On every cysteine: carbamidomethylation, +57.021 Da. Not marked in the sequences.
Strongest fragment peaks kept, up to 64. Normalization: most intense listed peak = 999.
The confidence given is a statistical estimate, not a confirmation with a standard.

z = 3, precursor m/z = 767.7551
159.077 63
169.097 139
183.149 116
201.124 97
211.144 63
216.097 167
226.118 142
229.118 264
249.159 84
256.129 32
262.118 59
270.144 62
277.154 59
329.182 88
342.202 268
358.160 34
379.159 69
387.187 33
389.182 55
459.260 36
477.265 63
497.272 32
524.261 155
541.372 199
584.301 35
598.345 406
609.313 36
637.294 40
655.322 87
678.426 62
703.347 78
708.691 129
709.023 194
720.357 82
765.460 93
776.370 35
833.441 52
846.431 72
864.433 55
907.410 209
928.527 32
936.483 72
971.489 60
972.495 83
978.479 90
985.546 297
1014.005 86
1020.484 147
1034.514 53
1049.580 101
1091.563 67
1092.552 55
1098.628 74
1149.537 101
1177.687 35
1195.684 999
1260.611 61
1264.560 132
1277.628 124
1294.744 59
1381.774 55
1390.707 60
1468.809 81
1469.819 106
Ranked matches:
  LDLYSQISSVPIGYSHPALLK (99%)
PTMs: none; Molecular formula: C107H169N25O31; Bonds covered: 13 of 20; Protein: 4-aminobutyrate aminotransferase, mitochondrial (ABAT, P80404); Protein positions: 94-114; Protein's organism: Homo sapiens; Measured neutral mass: 2300.243 Da
Labelled peaks: 169.097 is internal PA; 183.149 is internal PI-CO; 201.124 is a2; 211.144 is internal PI; 216.097 is internal SQ; 229.118 is b2; 249.159 is internal LY-CO; 277.154 is internal LY; 329.182 is internal SQI; 342.202 is b3; 379.159 is internal YSQ; 541.372 is y5; 598.345 is y11++; 655.322 is internal PIGYSH; 678.426 is y6; 720.357 is b6; 765.460 is y7; 833.441 is b7; 928.527 is y8; 985.546 is y9; 1098.628 is y10; 1195.684 is y11; 1294.744 is y12; 1381.774 is y13; 1468.809 is y14; 1469.819 is y14 isotope

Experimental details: Sample origin: Homo sapiens. Sample details: run type: fraction series; strain: Hep3B; material: cells; health: hepatocellular carcinoma; method: Q Exactive, data-dependent LC-MS/MS; fraction: fraction 17. Precursors were fragmented using HCD.